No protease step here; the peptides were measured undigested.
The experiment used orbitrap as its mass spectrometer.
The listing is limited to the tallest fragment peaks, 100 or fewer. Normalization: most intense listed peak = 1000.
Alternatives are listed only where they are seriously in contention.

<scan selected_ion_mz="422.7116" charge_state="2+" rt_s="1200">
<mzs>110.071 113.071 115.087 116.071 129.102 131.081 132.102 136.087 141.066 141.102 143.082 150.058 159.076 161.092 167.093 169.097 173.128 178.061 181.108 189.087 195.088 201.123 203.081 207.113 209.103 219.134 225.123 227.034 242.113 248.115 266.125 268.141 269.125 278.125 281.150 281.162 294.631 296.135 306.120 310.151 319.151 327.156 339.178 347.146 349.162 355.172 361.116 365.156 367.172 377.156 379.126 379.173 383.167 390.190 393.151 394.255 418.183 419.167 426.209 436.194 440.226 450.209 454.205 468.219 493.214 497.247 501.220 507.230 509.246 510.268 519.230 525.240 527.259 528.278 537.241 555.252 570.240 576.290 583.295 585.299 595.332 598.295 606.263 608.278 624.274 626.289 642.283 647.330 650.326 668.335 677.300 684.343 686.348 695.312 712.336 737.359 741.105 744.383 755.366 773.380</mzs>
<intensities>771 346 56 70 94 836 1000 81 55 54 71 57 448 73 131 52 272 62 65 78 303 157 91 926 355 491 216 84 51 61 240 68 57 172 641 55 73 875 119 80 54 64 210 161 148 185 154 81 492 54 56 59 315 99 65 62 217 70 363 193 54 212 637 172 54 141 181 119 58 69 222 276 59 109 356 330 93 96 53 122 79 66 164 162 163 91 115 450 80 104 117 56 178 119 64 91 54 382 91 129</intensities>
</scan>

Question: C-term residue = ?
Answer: L/I, leucine or isoleucine.

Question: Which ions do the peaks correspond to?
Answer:
ion	m/z
imm(H)	110.071
a2	131.081
y1	132.102
b2-H2O	141.066
b2	159.076
y2-H2O	201.123
y2	219.134
b3-H2O	242.113
GHA internal	266.125
TGH-H2O internal	278.125
TGH internal	296.135
HAT internal	310.151
TGHA internal	367.172
STGH internal	383.167
a5	426.209
b5-H2O	436.194
b5	454.205
a6	497.247
b6-H2O	507.230
y5-H2O	510.268
b6	525.240
y5	528.278
y6	585.299
a7	598.295
b7-H2O	608.278
b7	626.289
y7-H2O	668.335
y7	686.348
b8-H2O	695.312
y8-H2O	755.366
y8	773.380

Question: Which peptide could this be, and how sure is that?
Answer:
#1 ASTGHATSL (confidence 0.99)

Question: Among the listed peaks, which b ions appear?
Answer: b2, b5, b6 and b7.

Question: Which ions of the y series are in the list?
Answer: y1, y2, y5, y6, y7 and y8.

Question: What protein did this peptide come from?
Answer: Mucin-4 (MUC4, Q99102), residues 1097 to 1105.